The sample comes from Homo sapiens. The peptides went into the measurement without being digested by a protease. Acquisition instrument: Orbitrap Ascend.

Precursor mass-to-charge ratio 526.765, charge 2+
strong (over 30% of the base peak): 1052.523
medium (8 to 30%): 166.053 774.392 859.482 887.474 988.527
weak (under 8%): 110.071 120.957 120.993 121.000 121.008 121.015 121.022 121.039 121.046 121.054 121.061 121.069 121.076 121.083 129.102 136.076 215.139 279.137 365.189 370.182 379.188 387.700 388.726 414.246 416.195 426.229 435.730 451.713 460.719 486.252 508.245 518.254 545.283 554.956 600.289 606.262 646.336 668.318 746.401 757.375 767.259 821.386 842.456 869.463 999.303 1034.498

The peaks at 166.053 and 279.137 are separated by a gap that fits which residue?
The residue mass of leucine or isoleucine (L/I) is 113.084, which matches the gap of 113.084.

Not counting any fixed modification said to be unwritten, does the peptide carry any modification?
Yes, specifically oxidation on M8.

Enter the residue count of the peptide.
It has 8 residues.

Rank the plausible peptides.
- REKMTQIM(+15.99) (99%)

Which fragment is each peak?
166.053 is y1, 215.139 is y2-64, 279.137 is y2, 379.188 is b6-17^2, 387.700 is b6^2, 414.246 is b3, 435.730 is b7-17^2, 508.245 is y4, 518.254 is precursor-17^2, 545.283 is b4, 646.336 is b5, 746.401 is a6, 774.392 is b6, 859.482 is a7, 869.463 is b7-18, 887.474 is b7, 1052.523 is precursor

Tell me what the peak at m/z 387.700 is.
That's b6^2 at m/z 387.700, in other words the first 6 residues (REKMTQ), charge 2+.